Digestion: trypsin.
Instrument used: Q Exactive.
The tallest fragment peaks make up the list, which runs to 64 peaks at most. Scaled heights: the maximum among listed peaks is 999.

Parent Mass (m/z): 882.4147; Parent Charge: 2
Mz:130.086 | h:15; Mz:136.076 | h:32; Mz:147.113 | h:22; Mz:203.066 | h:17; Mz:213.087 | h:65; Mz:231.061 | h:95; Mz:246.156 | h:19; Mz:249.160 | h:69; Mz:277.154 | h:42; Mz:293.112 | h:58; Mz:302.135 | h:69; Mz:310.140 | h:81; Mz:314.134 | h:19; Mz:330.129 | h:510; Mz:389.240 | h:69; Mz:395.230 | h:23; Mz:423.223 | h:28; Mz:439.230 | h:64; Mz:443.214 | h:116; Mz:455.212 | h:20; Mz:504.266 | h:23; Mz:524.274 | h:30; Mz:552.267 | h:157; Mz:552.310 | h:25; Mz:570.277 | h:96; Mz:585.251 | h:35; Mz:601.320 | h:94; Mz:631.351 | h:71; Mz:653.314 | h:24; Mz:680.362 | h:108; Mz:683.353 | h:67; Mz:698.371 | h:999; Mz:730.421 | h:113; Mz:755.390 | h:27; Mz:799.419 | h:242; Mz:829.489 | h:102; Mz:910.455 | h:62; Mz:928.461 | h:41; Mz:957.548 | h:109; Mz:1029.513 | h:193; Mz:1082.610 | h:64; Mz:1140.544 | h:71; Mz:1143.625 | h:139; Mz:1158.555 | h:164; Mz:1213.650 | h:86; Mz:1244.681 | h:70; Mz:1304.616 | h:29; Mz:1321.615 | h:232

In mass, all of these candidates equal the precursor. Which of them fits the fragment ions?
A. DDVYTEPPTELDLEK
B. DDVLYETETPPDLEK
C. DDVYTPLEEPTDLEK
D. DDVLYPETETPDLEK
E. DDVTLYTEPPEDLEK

B, sequence DDVLYETETPPDLEK. Matched b and y ions by option: 5 for A, 13 for B, 5 for C, 9 for D and 5 for E.

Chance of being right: 99%
Fragment assignments: 130.086 is y1-NH3, 136.076 is immonium Y, 147.113 is y1, 203.066 is a2, 213.087 is int. PD, 231.061 is b2, 249.160 is int. LY-CO, 277.154 is int. LY, 293.112 is int. YE, 302.135 is a3, 310.140 is int. PPD, 330.129 is b3, 389.240 is y3, 423.223 is int. PPDL, 443.214 is b4, 455.212 is int. PDLE, 504.266 is y4, 552.267 is int. PPDLE, 601.320 is y5, 680.362 is y6-H2O, 698.371 is y6, 799.419 is y7, 910.455 is y8-H2O, 928.461 is y8, 1029.513 is y9, 1140.544 is y10-H2O, 1158.555 is y10, 1321.615 is y11
Probable second peptide in the scan: ETTSTTWQVVSQAVAR, charge 2, m/z 882.45; its peaks: 246.156 is y2, 631.351 is y6, 730.421 is y7, 829.489 is y8, 957.548 is y9, 1143.625 is y10, 1244.681 is y11